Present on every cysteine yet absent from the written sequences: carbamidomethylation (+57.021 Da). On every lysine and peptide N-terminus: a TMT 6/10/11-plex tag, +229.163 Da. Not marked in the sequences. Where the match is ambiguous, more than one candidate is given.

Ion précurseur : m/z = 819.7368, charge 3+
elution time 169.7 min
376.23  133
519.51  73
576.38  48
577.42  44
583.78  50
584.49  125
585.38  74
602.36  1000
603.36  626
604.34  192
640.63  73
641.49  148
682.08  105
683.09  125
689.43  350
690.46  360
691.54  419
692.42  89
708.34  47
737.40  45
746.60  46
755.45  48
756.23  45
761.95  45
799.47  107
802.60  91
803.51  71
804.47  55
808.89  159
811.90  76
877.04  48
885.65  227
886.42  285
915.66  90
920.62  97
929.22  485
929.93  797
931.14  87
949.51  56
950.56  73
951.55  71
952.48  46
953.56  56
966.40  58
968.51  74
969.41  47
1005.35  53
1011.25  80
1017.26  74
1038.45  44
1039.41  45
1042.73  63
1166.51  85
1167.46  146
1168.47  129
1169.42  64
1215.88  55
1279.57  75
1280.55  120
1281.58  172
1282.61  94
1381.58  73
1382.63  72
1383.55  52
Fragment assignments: 376.23 y1 +K, 602.36 y3 +PE, 689.43 y4 +S, 949.51 y6 +EM, 708.34 b4, 966.40 b6 +EE, 1166.51 b8 +AE, 583.78 b8++, 1279.57 b9 +L, 682.08 b10-H2O++, 690.46 b4-H2O or b10++
Best hit: MFAEEEAELTQEMSPEK
Estimated confidence: 99%
PTMs: only the fixed ones | Molecular formula: C100[13C]8H171N21[15N]2O37S2 | Mass error: +1.2 ppm | Source protein: Nucleotide exchange factor SIL1 (SIL1, Q9H173) | Location: 344-360 | Precursor neutral mass: 2456.189 Da | Residues whose order the peaks leave open: M1-E4, A7-E8, T10-Q11, E12-M13, P15-E16

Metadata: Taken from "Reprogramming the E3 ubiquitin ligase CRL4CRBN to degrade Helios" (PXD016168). Biological source: Homo sapiens. Experimental condition: run type: fraction series; strain: Jurkat; material: cells; health: T-cell acute lymphoblastic leukemia cell line; time: 4 hours; tmt channels: vehicle (DMSO) x3, ALV1 1 µM, ALV2 1 µM; fraction: 6. Protein cleavage by trypsin. Instrument = Orbitrap Fusion Lumos; fragmentation = CID. Low-resolution MS/MS; allow 0.5 m/z on fragment masses.